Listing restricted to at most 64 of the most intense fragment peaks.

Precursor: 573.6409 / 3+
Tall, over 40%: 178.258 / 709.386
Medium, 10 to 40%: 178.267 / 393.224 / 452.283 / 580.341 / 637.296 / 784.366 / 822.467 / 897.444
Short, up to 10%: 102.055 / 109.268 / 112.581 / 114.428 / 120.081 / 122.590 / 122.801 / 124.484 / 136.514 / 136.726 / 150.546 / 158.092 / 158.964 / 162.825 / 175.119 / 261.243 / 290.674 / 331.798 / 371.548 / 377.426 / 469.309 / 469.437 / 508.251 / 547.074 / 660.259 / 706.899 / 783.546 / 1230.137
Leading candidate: [TMTpro]-FQELIFEDFAR
Confidence in the match: almost certain
Mods: a TMTpro tag on the N-terminus
Calculated monoisotopic mass: 1717.9000 Da
Share of listed intensity explained: 48%
Bond coverage: 9 of 10
Taxon: Mus musculus
Measured neutral mass: 1717.901 Da
Order taken from the database: F9-A10
Ion assignments: 102.055 is imm. E, 120.081 is imm. F, 158.092 is y1-NH3, 175.119 is y1, 393.224 is y3, 452.283 is b1, 508.251 is y4, 580.341 is b2, 637.296 is y5, 709.386 is b3, 784.366 is y6, 822.467 is b4, 897.444 is y7

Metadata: The analysed material came from Mus musculus. Sample conditions: material: heart. The enzyme used for digestion was trypsin. Which instrument and fragmentation? Orbitrap Fusion Lumos and HCD.